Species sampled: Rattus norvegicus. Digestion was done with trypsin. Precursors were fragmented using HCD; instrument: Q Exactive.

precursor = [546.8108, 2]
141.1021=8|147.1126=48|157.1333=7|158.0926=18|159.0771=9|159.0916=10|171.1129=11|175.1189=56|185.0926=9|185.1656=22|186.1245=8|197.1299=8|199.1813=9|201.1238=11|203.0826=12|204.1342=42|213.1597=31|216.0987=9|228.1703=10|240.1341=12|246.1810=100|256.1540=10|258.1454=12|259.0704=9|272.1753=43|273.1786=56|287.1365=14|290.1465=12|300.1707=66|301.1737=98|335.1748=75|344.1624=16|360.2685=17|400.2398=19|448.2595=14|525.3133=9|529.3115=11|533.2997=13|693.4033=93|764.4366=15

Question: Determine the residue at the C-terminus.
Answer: Arginine, symbol R.

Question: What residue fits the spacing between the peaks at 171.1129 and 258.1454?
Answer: The peaks are 87.0325 apart, matching serine (S) with residue mass 87.0320.

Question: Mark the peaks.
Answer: y7 693.4033; y1 175.1189; y1-NH3 158.0926; y8 764.4366; int. GSAA 287.1365; b3 258.1454; b3-H2O 240.1341; b2 171.1129; y5 525.3133; int. GSA 216.0987

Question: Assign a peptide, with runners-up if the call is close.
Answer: LGSAAPAGPPVR (0.99)

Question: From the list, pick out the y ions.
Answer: y1, y5, y7 and y8.

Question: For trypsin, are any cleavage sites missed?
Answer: None were missed.

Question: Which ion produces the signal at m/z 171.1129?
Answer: Peak at m/z 171.1129, assigned b2: the first 2 residues (LG), charge 1+.